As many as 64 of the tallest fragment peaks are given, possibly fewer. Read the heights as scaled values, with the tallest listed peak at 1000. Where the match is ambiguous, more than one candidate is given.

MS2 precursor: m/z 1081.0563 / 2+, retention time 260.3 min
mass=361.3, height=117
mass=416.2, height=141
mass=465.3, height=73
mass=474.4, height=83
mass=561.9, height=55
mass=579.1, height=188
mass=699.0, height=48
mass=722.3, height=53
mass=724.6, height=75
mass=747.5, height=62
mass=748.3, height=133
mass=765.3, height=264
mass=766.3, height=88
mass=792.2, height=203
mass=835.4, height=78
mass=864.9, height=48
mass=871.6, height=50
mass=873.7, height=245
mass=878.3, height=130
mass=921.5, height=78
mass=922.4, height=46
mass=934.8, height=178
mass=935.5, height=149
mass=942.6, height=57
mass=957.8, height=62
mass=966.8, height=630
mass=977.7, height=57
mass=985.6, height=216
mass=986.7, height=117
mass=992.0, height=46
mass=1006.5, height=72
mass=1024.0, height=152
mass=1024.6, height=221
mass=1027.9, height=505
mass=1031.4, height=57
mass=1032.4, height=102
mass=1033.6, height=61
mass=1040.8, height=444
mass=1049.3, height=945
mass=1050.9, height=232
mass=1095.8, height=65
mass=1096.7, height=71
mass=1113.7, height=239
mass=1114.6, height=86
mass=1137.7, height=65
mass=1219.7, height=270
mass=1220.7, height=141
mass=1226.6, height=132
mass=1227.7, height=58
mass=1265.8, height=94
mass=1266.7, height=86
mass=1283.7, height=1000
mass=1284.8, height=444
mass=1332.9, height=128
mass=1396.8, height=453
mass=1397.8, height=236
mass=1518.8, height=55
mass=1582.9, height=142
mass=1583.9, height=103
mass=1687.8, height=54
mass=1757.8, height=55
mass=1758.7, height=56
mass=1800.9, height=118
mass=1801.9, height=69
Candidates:
- (+43.01)-ADGEYWLGLQNM(+15.99)HLLTLK (fairly high)
Modifications: carbamylation on the N-terminus and oxidation on M12; Monoisotopic mass: 2160.0674 Da; Precursor error: +14.2 ppm; Intensity explained: 59%; Species: Homo sapiens
Ions assigned: [(361.3, "y3+"), (416.2, "b4+"), (474.4, "y4+"), (579.1, "b5+"), (699.0, "y12++"), (724.6, "y6+"), (748.3, "b6-NH3+"), (765.3, "b6+"), (766.3, "b6+ iso1"), (792.2, "y13++"), (871.6, "y7+"), (873.7, "y14++"), (878.3, "b7+"), (935.5, "b8+"), (966.8, "y16++"), (985.6, "y8+"), (986.7, "y8+ iso1"), (1024.0, "y17++"), (1031.4, "b9-NH3+"), (1096.7, "y9-NH3+"), (1113.7, "y9+"), (1114.6, "y9+ iso1"), (1226.6, "y10+"), (1227.7, "y10+ iso1"), (1265.8, "y11-H2O+"), (1283.7, "y11+"), (1284.8, "y11+ iso1"), (1396.8, "y12+"), (1397.8, "y12+ iso1"), (1582.9, "y13+"), (1583.9, "y13+ iso1"), (1687.8, "b14+"), (1800.9, "b15+"), (1801.9, "b15+ iso1")]

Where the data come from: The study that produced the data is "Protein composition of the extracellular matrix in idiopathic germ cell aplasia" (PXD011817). The sample comes from Homo sapiens. Sample details: material: testis decellularized extracellular matrix; clinical group: idiopathic non-obstructive azoospermia; extract: urea/thiourea/CHAPS/Zwittergent solubilized ECM proteins, tryptic FASP digest. Proteins were digested with trypsin. What were the spectra measured on? LTQ Orbitrap. The fragment scans are low resolution (about ±0.5 m/z).